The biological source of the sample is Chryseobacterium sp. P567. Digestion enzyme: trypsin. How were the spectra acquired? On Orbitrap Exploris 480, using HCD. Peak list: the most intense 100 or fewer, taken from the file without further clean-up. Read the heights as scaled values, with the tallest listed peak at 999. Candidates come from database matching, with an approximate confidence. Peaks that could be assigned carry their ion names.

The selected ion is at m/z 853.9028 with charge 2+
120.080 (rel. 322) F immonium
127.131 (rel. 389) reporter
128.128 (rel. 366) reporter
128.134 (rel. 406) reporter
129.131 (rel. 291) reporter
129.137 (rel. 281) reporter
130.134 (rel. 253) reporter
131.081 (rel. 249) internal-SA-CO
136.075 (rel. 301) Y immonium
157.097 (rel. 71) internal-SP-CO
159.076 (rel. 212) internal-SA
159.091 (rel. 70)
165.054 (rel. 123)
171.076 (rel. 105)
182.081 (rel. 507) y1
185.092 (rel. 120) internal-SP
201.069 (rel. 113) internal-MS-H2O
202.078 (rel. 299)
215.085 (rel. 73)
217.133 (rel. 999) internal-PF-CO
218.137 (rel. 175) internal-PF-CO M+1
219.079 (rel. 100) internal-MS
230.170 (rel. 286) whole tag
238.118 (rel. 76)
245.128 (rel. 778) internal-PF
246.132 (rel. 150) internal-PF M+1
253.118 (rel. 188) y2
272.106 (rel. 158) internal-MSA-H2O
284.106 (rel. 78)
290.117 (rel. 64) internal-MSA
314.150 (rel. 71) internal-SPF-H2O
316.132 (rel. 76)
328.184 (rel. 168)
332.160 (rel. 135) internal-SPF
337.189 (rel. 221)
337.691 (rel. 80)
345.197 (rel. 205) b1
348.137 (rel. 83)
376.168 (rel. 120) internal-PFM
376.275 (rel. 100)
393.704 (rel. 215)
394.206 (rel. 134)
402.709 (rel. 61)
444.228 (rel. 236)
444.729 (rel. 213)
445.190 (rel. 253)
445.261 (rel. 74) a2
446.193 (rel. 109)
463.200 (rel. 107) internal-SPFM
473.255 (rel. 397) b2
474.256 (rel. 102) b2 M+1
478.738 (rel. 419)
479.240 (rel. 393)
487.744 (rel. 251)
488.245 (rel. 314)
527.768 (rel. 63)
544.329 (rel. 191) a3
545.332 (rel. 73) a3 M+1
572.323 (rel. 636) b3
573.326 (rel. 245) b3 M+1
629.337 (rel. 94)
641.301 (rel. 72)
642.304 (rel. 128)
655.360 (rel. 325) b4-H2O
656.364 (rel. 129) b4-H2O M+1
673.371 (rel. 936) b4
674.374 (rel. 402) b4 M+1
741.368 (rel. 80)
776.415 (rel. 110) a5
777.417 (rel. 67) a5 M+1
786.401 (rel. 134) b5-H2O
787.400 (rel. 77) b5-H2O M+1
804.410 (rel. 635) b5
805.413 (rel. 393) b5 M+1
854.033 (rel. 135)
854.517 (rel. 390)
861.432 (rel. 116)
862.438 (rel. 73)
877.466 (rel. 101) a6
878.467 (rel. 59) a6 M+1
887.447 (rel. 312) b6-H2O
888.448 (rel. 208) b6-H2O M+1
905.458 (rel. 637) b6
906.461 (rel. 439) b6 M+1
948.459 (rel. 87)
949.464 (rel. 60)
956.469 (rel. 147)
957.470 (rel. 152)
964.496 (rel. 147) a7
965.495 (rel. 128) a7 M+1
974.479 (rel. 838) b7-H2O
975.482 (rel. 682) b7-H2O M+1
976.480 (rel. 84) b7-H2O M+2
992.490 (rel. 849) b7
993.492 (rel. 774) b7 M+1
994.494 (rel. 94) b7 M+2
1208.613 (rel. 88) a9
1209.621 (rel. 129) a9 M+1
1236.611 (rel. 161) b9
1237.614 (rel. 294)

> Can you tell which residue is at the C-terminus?
Y = tyrosine.

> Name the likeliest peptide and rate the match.
  [TMT6plex]-DQVTMTSPFMSAY (99%)

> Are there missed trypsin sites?
No missed sites.

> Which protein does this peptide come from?
Malate synthase (AOB46_07565, A0A0N1KSM4, Chryseobacterium indologenes), residues 293 to 305 (shared; other genes: 3).